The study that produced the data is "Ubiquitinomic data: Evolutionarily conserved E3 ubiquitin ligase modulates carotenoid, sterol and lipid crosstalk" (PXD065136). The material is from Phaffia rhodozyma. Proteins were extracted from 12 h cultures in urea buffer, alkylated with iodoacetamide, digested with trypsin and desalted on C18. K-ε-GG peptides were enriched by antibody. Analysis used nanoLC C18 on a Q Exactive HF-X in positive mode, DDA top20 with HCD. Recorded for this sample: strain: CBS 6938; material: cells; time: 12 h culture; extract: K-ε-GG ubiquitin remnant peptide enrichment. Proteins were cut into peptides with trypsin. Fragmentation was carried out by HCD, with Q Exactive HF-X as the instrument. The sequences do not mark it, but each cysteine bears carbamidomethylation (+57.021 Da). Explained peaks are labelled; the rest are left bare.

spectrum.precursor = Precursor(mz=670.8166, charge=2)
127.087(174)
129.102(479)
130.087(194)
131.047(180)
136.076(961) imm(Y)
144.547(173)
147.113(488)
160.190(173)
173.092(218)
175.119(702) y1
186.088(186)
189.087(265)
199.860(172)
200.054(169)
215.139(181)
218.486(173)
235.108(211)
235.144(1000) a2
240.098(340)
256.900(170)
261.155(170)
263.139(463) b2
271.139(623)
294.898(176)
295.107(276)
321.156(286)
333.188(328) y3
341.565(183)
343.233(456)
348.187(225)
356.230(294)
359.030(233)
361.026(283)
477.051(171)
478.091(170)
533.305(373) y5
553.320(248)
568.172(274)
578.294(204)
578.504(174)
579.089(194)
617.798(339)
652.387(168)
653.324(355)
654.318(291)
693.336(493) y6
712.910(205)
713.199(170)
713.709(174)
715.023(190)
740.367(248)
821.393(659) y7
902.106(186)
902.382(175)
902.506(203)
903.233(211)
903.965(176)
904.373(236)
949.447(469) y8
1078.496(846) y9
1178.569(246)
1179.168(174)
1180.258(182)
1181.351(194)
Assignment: VYEQQCSLSAR, probability 99%
Chemical formula: C55H89N17O20S
Mass error: -0.3 ppm
Intensity explained: 33%
Bond coverage: 7 of 10
Protein's organism: Phaffia rhodozyma
Observed mass: 1339.619 Da
Order taken from the database: V1-Y2, S7-L8, S9-A10